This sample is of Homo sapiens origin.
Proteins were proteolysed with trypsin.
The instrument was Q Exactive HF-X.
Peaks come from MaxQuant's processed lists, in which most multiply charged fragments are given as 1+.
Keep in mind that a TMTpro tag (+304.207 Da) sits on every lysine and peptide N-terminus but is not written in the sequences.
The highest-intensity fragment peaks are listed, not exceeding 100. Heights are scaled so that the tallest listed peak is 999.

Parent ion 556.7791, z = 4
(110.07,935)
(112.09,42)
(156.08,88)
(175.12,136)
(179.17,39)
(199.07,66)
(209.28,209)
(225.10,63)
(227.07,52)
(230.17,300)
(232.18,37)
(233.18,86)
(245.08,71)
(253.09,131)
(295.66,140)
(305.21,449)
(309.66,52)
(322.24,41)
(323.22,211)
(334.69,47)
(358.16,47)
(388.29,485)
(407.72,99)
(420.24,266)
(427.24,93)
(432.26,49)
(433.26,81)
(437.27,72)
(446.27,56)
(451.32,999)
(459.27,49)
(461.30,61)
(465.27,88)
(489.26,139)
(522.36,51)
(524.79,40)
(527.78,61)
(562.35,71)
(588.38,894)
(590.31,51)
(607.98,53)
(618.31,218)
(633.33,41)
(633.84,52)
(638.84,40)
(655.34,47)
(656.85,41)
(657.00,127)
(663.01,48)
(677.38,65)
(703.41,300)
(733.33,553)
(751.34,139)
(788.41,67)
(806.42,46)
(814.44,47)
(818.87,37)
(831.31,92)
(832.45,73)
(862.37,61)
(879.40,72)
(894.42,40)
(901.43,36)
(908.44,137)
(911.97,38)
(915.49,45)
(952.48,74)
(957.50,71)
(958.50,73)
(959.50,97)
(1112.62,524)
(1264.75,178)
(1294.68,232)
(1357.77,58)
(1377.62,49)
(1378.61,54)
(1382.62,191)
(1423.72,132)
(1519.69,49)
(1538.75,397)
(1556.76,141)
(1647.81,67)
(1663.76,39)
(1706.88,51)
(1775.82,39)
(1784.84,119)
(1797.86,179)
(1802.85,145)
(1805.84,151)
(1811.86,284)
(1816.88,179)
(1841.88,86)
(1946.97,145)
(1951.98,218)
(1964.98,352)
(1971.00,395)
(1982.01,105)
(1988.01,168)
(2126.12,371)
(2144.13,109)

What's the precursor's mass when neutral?
Taking the proton mass 1.00728 off the m/z and then multiplying by 4 gives 2223.087 Da.

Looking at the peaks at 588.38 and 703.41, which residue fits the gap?
The match is aspartate (D): gap 115.03, residue mass 115.03.

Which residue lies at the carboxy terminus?
K (lysine).

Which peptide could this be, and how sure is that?
1) DS[+79.9663]EDEKEDHK, 0.99

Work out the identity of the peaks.
451.32 y1 | 588.38 y2 | 703.41 y3 | 832.45 y4 | 1264.75 y5 | 465.27 y6³⁺ | 420.24 b1 | 831.31 b4 | 818.87 b8²⁺ | 814.44 y4-H2O | 407.72 y4-H2O²⁺ | 1706.88 y9-H3PO4 | 894.42 y9-NH3²⁺ | 489.26 b2-H3PO4 | 618.31 b3-H3PO4 | 733.33 b4-H3PO4 | 862.37 b5-H3PO4 | 1294.68 b6-H3PO4 | 1423.72 b7-H3PO4 | 1538.75 b8-H3PO4 | 677.38 internal DEK | 806.42 internal EDEK | 110.07 immonium H | 305.21 cleaved tag

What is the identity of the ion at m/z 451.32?
m/z 451.32 is labelled y1, which refers to the last residue (K), charge 1+.